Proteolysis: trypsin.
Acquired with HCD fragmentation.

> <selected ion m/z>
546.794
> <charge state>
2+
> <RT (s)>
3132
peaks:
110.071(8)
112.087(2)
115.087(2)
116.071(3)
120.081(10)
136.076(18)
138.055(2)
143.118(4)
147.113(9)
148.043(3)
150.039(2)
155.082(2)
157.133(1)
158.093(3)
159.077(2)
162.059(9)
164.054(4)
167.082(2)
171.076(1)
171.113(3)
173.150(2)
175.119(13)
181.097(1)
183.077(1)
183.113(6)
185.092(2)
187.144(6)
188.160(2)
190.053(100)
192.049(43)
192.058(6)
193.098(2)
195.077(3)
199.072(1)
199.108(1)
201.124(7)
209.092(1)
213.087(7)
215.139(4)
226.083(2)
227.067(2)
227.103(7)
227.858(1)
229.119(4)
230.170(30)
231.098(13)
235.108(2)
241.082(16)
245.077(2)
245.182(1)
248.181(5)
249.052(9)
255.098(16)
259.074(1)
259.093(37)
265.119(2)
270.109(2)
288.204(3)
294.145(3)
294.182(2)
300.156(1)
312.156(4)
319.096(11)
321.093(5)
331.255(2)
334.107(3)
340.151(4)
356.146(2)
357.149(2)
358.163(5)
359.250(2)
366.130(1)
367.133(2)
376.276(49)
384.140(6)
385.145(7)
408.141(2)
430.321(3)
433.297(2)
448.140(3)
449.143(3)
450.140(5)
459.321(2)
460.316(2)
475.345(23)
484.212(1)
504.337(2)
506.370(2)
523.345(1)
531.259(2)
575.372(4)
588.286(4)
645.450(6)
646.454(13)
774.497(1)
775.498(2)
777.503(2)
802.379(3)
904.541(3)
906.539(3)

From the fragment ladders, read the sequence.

Neutral mass 1091.573 Da (precursor m/z 546.794, 2+).

y-ion series, C-terminus onward, starting at 19.018 (water plus a proton):
y1 376.276: +357.258 = K(+229.16)
y2 475.345: +99.069 = V
y4 645.450: +170.105 = a mass that would fit A + V, or G + L/I
y5 774.497: +129.047 = E
The whole peptide (MH+) lies 318.08 above the last y ion, matching unidentified residues

b fragments, read from the N-terminus, starting with one proton (1.007):
b1 190.053: +189.046 = M(+15.99) with the terminal +42.01
b2 319.096: +129.043 = E
b3 448.140: +129.044 = E

That gives (+42.01)-M(+15.99)EE{170.105}VK(+229.16); these steps do not settle the rest.

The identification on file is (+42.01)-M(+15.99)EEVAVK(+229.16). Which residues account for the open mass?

VA accounts for the 170.105 gap (calc. 170.106).
The whole peptide comes to 1091.574 Da, against 1091.573 measured.

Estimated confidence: highly likely
Interpreted peaks: 376.276 (y(1)) | 475.345 (y(2)) | 645.450 (y(4)) | 774.497 (y(5)) | 190.053 (b(1)) | 319.096 (b(2)) | 448.140 (b(3)) | 359.250 (y(1)-NH3) | 255.098 (b(2)-CH4SO) | 384.140 (b(3)-CH4SO) | 162.059 (a(1)) | 300.156 (int(EVA)) | 340.151 (int(EEV-H2O)) | 358.163 (int(EEV)) | 230.170 (intact tag)